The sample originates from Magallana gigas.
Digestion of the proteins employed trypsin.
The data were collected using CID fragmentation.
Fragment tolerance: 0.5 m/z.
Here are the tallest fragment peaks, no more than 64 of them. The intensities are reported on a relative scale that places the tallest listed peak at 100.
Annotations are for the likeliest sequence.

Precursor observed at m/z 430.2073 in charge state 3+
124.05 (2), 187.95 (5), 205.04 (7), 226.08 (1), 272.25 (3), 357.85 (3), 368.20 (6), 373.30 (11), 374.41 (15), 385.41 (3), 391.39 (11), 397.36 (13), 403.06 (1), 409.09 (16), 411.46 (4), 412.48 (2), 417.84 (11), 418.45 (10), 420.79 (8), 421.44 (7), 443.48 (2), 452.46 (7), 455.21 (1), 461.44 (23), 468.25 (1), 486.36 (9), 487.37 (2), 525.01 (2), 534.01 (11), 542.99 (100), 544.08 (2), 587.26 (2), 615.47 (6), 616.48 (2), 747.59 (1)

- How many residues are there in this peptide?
  12 residues long.

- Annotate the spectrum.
  205.04 -> b2; 368.20 -> b3; 374.41 -> y7(2+); 409.09 -> y8-18(2+) or y8-17(2+); 411.46 -> y11(3+); 417.84 -> y8(2+); 452.46 -> y9-18(2+); 461.44 -> y9(2+); 534.01 -> y10-18(2+); 542.99 -> y10(2+)

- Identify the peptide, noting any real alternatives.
  1. GM(ox)YSSPPIHGAR, 99%

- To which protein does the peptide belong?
  Aspartate aminotransferase (A0A8W8JXT7), residues 313 to 324; it is shared, with other genes numbering 5.

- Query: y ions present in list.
  y7, y8, y9, y10 and y11.